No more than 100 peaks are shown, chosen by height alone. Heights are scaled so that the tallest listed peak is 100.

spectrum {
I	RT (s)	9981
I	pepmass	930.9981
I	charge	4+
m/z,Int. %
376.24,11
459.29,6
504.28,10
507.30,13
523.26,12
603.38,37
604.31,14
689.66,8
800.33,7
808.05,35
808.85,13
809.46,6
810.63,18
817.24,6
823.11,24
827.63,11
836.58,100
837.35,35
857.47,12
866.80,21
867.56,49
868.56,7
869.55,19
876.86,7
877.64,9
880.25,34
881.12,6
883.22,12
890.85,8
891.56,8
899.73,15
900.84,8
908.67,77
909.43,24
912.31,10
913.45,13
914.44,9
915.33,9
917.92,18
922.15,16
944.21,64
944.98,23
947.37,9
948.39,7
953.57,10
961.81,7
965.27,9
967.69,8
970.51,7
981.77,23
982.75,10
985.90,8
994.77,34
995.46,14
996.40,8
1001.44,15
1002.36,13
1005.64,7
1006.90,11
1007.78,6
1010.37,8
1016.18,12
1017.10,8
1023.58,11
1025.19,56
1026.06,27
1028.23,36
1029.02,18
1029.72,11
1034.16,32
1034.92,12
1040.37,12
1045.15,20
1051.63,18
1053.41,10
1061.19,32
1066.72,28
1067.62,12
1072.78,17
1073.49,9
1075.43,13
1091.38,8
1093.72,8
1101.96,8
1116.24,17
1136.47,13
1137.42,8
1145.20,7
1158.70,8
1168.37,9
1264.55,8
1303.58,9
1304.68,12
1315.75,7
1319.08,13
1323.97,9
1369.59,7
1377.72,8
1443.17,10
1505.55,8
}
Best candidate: (+229.16)-NYTQEASLGALQNLTAGSGPMPTSVAQTVVQK(+229.16) at M+1
P(correct): 85%
PTMs: a TMT 6/10/11-plex tag on the N-terminus and a TMT 6/10/11-plex tag on K32
Elemental formula: C155[13C]8H269N41[15N]2O53S
Intensity explained: 35%
Species: Homo sapiens
Measured neutral mass: 3719.963 Da (M+1 peak)
Residues the ladder does not order: N1-Y2, T3-S7, G9-A10, Q12-L14, P20-V29
Peak labels: 376.24 y(1) | 504.28 y(2) | 603.38 y(3) | 808.05 y(13)²⁺ | 836.58 y(14)²⁺ | 880.25 y(15)²⁺ | 908.67 y(16)²⁺ | 944.21 y(17)²⁺ | 994.77 y(18)²⁺ | 507.30 b(2) | 1023.58 b(7) | 1136.47 b(8) | 1264.55 b(10) | 1377.72 b(11) | 981.77 b(17)²⁺ | 1025.19 b(18)²⁺ | 1016.18 b(18)-H2O²⁺ | 1158.70 b(21)-H2O²⁺ | 604.31 y(3) 13C | 1137.42 b(8) 13C

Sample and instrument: Sampled organism(s): Homo sapiens. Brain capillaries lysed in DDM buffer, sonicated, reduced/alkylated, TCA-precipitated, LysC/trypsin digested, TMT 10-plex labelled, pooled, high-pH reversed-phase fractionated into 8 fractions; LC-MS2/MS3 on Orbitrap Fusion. Peptides were generated by digestion with trypsin. Mass spectrometer Orbitrap Fusion, fragmentation CID. Expect fragment mass errors of up to 0.5 m/z.